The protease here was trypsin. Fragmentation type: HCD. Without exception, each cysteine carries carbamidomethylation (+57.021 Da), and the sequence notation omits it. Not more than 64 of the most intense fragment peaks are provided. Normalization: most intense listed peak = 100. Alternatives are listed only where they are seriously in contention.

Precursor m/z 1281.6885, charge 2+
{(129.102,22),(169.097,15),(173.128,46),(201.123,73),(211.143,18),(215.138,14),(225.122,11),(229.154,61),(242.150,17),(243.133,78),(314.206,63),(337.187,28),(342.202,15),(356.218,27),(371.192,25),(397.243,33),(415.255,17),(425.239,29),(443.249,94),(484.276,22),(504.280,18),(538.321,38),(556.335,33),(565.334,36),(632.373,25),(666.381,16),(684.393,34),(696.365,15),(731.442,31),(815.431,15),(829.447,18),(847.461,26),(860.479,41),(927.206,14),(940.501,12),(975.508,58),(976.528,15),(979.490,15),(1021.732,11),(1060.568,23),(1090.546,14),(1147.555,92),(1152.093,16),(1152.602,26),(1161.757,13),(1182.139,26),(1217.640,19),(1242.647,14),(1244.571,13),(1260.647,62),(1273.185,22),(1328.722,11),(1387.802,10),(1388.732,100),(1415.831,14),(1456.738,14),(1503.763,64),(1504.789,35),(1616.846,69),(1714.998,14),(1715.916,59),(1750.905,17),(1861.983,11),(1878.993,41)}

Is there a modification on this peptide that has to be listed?
Nope.

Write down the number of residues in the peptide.
A total of 22 residues.

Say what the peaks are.
* 632.373 = y5
* 731.442 = y6 +V
* 860.479 = y7 +E
* 975.508 = y8 +D
* 1090.546 = y9 +D
* 1147.555 = y10 +G
* 1260.647 = y11 +L
* 1388.732 = y12 +K
* 1503.763 = y13 +D
* 1616.846 = y14 +L
* 1715.916 = y15 +V
* 1878.993 = y16 +Y
* 1060.568 = y18^2+ +LQ
* 201.123 = b2 +TV
* 314.206 = b3 +L
* 443.249 = b4 +E
* 556.335 = b5 +L
* 684.393 = b6 +Q
* 847.461 = b7 +Y
* 1415.831 = b12
* 1152.093 = b20^2+
* 129.102 = y1-H2O
* 1242.647 = y11-H2O
* 1861.983 = y16-NH3
* 425.239 = b4-H2O
* 538.321 = b5-H2O
* 666.381 = b6-H2O
* 829.447 = b7-H2O
* 173.128 = a2
* 415.255 = a4
* 1273.185 = p-NH3^2+
* 215.138 = internal-LE-CO
* 225.122 = internal-LE-H2O
* 242.150 = internal-LQ
* 243.133 = internal-LE
* 342.202 = internal-VLE
* 356.218 = internal-LEL
* 371.192 = internal-ELQ
* 484.276 = internal-LELQ
* 504.280 = internal-LQYV
* 1152.602 = b20^2+ iso1

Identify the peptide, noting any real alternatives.
TVLELQYVLDKLGDDEVRTDLK 99%